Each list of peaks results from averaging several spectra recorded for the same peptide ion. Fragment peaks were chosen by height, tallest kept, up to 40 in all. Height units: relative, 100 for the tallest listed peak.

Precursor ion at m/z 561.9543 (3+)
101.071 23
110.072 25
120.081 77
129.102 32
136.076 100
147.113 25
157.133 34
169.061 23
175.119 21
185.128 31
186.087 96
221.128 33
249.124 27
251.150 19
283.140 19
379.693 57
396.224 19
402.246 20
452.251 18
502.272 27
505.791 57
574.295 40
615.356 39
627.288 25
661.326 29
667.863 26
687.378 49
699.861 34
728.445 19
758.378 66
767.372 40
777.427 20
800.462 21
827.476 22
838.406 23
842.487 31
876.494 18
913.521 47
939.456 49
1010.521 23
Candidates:
1. ANVSQ(+0.98)VM(+15.99)HIIGDVAGR | high
PTMs: deamidation on Q5 and oxidation on M7
Chemical formula: C70H118N22O24S
Monoisotopic mass: 1682.8410 Da
Intensity explained: 21%
Bond coverage: 6 of 15
Protein: Ribose-phosphate pyrophosphokinase (prs, P0A717)
Protein positions: 199-214
Protein's organism: Escherichia coli
Order taken from the database: A1-N2, V3-H8, G11-D12, V13-G15
Peaks accounted for: 175.119 y1 | 402.246 y4 | 574.295 y6 | 687.378 y7 | 800.462 y8 | 186.087 b2 | 169.061 b2-17 | 110.072 imm. H

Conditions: Sample: Escherichia coli. Fragmentation method: HCD.